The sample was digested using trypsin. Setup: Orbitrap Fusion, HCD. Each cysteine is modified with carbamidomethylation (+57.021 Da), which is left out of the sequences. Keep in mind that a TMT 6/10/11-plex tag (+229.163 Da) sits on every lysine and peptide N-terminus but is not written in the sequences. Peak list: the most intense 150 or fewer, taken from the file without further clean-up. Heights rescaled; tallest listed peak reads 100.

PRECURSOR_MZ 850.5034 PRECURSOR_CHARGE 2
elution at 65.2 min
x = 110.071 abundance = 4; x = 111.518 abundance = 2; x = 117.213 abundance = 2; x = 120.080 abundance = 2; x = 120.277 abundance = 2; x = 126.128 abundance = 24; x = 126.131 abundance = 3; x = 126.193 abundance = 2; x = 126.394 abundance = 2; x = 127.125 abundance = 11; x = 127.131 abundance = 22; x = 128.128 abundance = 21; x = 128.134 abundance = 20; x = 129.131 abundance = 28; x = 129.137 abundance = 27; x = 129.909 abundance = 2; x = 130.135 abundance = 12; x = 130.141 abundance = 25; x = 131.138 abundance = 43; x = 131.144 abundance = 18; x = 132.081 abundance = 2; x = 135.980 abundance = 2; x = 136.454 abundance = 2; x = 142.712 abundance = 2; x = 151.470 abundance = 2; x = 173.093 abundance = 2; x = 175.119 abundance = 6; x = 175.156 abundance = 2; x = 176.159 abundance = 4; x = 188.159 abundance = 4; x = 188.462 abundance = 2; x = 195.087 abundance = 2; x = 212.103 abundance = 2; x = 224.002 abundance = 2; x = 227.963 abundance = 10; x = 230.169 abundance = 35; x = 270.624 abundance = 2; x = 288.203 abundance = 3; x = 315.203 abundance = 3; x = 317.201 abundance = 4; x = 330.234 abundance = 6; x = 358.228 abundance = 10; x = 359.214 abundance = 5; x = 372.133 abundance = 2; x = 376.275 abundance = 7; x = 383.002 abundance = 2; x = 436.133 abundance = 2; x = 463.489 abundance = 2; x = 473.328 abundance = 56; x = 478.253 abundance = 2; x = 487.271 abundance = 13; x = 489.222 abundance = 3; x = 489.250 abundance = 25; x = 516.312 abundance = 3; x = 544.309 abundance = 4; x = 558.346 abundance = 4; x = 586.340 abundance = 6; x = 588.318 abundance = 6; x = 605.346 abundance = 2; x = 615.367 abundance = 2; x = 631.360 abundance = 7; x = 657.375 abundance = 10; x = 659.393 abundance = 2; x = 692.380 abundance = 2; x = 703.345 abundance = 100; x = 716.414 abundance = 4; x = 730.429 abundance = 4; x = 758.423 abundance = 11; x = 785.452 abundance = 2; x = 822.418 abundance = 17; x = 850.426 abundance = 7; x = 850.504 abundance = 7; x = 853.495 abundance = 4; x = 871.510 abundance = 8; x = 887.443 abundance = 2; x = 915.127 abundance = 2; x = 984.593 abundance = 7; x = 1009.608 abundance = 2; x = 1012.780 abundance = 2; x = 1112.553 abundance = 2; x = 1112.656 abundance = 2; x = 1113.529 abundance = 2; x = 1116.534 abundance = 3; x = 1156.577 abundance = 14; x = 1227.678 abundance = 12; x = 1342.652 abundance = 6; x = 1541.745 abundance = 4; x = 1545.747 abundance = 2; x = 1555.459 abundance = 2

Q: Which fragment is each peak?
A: 126.128 -> tag reporter; 126.131 -> tag reporter; 127.125 -> tag reporter; 127.131 -> tag reporter; 128.128 -> tag reporter; 128.134 -> tag reporter; 129.131 -> tag reporter; 129.137 -> tag reporter; 130.135 -> tag reporter; 130.141 -> tag reporter; 131.138 -> tag reporter; 131.144 -> tag reporter; 230.169 -> whole tag; 359.214 -> b1; 376.275 -> y1; 473.328 -> y2; 487.271 -> b2; 558.346 -> a3; 586.340 -> b3; 657.375 -> b4; 659.393 -> y4; 716.414 -> y5; 730.429 -> a5; 758.423 -> b5; 850.504 -> parent^2+; 853.495 -> b6-18; 871.510 -> b6; 984.593 -> b7; 1112.656 -> b9; 1227.678 -> b10

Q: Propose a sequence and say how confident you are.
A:
#1 EQVATLIGADPK - 0.99

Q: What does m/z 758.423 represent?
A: m/z: 758.423 | Ion: b5 | Description: the first 5 residues (EQVAT), charge 1+

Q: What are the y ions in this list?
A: y1, y2, y4 and y5.

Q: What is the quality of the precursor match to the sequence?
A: A theoretical m/z of 850.5034 puts the error at 0.0 ppm.

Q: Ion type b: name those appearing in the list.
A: b1, b2, b3, b4, b5, b6, b7, b9 and b10.